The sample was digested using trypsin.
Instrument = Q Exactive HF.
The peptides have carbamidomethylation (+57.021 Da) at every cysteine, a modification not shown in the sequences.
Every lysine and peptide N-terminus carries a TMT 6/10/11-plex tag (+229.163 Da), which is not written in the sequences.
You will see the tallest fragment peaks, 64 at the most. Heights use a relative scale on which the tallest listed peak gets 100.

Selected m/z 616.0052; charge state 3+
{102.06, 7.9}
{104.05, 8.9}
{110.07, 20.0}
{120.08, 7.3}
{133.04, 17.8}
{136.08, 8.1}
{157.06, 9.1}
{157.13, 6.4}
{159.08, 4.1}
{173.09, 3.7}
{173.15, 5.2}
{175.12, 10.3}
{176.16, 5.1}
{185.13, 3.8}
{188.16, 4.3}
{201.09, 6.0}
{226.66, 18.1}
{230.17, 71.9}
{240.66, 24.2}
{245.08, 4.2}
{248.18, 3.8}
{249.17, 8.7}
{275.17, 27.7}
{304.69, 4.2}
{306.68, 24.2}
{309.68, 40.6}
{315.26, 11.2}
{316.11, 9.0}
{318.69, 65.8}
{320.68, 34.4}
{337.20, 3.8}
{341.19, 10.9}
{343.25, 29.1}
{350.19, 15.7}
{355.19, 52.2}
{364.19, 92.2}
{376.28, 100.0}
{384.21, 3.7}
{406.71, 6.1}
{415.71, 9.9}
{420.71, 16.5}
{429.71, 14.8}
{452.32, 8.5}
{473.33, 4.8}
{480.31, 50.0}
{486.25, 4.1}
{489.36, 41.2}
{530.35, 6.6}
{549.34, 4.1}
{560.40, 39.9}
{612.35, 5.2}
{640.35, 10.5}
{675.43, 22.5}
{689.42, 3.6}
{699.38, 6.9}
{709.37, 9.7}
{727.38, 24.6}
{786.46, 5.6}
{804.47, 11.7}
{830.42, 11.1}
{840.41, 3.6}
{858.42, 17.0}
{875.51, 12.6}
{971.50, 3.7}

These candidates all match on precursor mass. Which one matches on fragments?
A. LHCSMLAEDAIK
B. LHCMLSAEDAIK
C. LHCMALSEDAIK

Answer: A (LHCSMLAEDAIK).

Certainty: firm
Peaks accounted for: 102.06 imm. E, 104.05 imm. M, 110.07 imm. H, 133.04 imm. C(cam), 157.13 internal-LA-CO, 173.09 internal-AE-CO, 185.13 internal-LA, 201.09 internal-AE, 230.17 cleaved tag, 240.66 b2²⁺, 245.08 internal-ED, 315.26 a1, 316.11 internal-AED, 320.68 b3²⁺, 343.25 b1, 355.19 b4-H2O²⁺, 364.19 b4²⁺, 376.28 y1, 420.71 b5-H2O²⁺, 429.71 b5²⁺, 452.32 a2, 480.31 b2, 486.25 b6²⁺, 489.36 y2, 560.40 y3, 612.35 a3, 640.35 b3, 675.43 y4, 699.38 a4, 709.37 b4-H2O, 727.38 b4, 786.46 y5-H2O, 804.47 y5, 830.42 a5, 840.41 b5-H2O, 858.42 b5, 875.51 y6, 971.50 b6